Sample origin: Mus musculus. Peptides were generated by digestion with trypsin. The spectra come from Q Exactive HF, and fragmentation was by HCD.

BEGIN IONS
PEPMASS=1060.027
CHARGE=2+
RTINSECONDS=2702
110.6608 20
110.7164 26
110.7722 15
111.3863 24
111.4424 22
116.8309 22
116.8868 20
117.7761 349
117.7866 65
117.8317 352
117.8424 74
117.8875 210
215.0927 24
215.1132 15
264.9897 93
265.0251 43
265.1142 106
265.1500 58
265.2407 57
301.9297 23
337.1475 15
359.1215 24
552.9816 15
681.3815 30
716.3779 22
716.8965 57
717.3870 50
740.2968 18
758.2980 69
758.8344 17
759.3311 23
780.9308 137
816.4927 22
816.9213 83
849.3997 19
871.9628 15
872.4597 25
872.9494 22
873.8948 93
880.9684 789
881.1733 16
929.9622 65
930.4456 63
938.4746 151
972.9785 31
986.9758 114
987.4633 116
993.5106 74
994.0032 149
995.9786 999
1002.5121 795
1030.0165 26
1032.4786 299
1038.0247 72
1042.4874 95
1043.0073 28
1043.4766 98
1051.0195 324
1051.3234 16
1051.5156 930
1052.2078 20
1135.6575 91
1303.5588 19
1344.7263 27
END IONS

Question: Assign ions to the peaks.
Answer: y7 at 816.4927 | y9 at 1135.6575 | y11^2 at 681.3815 | y12^2 at 716.8965 | y13^2 at 780.9308 | y15^2 at 880.9684 | y16^2 at 938.4746 | y17^2 at 1002.5121 | b3 at 359.1215 | b7 at 758.2980 | b11 at 1303.5588 | b13^2 at 758.8344 | b15^2 at 873.8948 | b16^2 at 930.4456 | b17^2 at 986.9758 | y11-17 at 1344.7263 | y15-18^2 at 871.9628 | y15-17^2 at 872.4597 | y16-17^2 at 929.9622 | y17-18^2 at 993.5106 | y17-17^2 at 994.0032 | b7-18 at 740.2968 | p-18^2 at 1051.0195 | p-17^2 at 1051.5156 | b13^2+i at 759.3311

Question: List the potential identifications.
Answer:
- DQDAEQAPEYRGRTELLK 99%

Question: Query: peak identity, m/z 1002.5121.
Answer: The signal at m/z 1002.5121 is annotated y17^2: the last 17 residues (QDAEQAPEYRGRTELLK), charge 2+.

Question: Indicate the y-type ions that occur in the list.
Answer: y7, y9, y11, y12, y13, y15, y16 and y17.